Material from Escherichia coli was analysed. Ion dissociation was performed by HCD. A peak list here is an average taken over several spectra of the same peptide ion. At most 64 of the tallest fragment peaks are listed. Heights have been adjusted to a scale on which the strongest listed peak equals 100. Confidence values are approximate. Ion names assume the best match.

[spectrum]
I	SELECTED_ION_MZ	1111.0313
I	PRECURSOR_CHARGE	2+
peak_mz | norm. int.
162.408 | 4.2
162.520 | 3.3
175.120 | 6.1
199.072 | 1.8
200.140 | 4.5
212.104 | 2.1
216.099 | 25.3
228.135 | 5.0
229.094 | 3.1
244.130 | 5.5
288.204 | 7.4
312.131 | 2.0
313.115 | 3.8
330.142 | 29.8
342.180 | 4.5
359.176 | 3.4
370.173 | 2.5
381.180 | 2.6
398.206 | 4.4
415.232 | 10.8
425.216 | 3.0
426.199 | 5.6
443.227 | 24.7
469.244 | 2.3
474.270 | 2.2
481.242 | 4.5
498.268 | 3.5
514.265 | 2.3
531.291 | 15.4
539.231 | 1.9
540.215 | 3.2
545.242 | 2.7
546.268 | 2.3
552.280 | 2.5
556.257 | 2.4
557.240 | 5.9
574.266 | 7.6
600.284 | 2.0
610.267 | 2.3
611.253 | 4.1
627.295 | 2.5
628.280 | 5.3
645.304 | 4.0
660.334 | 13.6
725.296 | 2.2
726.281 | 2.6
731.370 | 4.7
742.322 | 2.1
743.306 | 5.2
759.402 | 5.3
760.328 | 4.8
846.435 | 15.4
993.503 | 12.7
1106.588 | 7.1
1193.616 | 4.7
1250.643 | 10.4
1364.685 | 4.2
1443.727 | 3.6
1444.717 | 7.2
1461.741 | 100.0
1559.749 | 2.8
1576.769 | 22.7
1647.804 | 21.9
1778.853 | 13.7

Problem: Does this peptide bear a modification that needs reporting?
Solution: No modifications to list.

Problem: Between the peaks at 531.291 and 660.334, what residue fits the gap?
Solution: Observed difference: 129.043. Matching residue: glutamate (E). Residue mass: 129.043.

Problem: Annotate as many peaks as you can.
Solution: y1 +R (175.12), y2 +I (288.20), y4 +GE (474.27), y5 +G (531.29), y6 +E (660.33), y7 +V (759.40), y8 +S (846.44), y9 +F (993.50), y10 +L (1106.59), y11 +S (1193.62), y12 +G (1250.64), y13 +N (1364.69), y14 +P (1461.74), y14²⁺ (731.37), y15 +D (1576.77), y16 +A (1647.80), y17 +M (1778.85), b2 +TN (216.10), b3 +N (330.14), b4 +L (443.23), b5 +M (574.27), b6 +A (645.30), b7 +D (760.33), y5-NH3 (514.27), y14-H2O (1443.73), y14-NH3 (1444.72), y15-NH3 (1559.75), b2-NH3 (199.07), b3-H2O (312.13), b3-NH3 (313.12), b4-H2O (425.22), b4-NH3 (426.20), b5-H2O (556.26), b5-NH3 (557.24), b6-H2O (627.30), b6-NH3 (628.28), b7-H2O (742.32), b7-NH3 (743.31), a4 (415.23), a5 (546.27), internal-NL-CO (200.14), internal-PN (212.10), internal-NL (228.14), internal-NN (229.09), internal-NNL (342.18), internal-NLM (359.18), internal-PNGSL (469.24)

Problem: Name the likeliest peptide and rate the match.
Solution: TNNLMADPNGSLFSVEGGEIR (near certain, 99%)

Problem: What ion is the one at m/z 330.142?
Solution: The peak at m/z 330.142 is b3: the first 3 residues (TNN), charge 1+.

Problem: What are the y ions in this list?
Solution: y1, y2, y4, y5, y6, y7, y8, y9, y10, y11, y12, y13, y14, y15, y16 and y17.